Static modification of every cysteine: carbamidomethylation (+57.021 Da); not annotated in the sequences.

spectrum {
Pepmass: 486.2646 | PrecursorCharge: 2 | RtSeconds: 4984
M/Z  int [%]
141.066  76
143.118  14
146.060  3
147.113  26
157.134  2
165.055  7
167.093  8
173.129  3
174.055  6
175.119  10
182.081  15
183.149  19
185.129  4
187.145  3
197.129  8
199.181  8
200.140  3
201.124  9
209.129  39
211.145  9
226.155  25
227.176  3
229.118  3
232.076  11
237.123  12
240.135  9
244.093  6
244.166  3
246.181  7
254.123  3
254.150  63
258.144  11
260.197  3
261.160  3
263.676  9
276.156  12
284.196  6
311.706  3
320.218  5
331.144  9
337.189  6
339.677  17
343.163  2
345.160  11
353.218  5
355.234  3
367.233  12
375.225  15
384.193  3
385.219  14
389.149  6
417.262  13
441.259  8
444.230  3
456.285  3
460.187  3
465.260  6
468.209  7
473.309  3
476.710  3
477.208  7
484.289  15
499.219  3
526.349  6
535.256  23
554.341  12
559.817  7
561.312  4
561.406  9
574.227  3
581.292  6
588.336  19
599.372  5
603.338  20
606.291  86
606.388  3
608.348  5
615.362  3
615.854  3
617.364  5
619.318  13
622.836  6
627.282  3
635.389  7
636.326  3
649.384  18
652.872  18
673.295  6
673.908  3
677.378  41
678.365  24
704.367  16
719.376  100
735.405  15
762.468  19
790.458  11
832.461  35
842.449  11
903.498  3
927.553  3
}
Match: [Acetyl]-PLIACVEK
Confidence: confident, 99%
Modifications: acetylation on the N-terminus | Precursor mass error: -1.1 ppm | Share of listed intensity explained: 30% | Backbone bonds with an ion: 7 of 7 | Protein match: Cullin-4A (CUL4A, Q13619) | Position in protein: 285-292 | Species: Homo sapiens | Observed mass: 970.515 Da
Assignments: 147.113 (y1+); 276.156 (y2+); 375.225 (y3+); 535.256 (y4+); 606.291 (y5+); 719.376 (y6+); 832.461 (y7+); 258.144 (y2-H2O+); 678.365 (b6-H2O+); 331.144 (internal ACV); 345.160 (internal IAC); 389.149 (internal CVE); 444.230 (internal IACV); 460.187 (internal ACVE)

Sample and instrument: Sample from Homo sapiens. The enzyme used for digestion was trypsin. The spectra were recorded with HCD fragmentation.